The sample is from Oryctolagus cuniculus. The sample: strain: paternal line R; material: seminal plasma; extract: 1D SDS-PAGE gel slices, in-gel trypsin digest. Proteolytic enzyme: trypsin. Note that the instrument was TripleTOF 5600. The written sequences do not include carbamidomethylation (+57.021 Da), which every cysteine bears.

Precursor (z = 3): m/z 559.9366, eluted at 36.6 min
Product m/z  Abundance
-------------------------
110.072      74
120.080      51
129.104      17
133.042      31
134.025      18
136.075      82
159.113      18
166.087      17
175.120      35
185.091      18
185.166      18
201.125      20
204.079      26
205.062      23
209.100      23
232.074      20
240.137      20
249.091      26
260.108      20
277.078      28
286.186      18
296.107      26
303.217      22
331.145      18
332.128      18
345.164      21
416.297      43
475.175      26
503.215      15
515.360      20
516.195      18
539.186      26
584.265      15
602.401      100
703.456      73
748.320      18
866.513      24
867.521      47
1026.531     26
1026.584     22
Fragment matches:
ion	m/z
y1	175.120
y2	303.217
y3	416.297
y4	515.360
y5	602.401
y6	703.456
y7	866.513
y8	1026.531
b4	539.186
y2-NH3	286.186
a2	249.091
imm(F)	120.080
imm(C(cam))	133.042
imm(Y)	136.075
Proposed sequence: M(ox)EFDICYTSVLKR
Confidence in the match: secure, 99%
Next best: none close
PTMs: oxidation on M1 | Elemental formula: C73H116N18O23S2 | Monoisotopic mass: 1676.7902 Da | Explained intensity: 49% | Bond coverage: 9 of 12 | Measured neutral mass: 1676.788 Da | Residues whose order the peaks leave open: M1-D4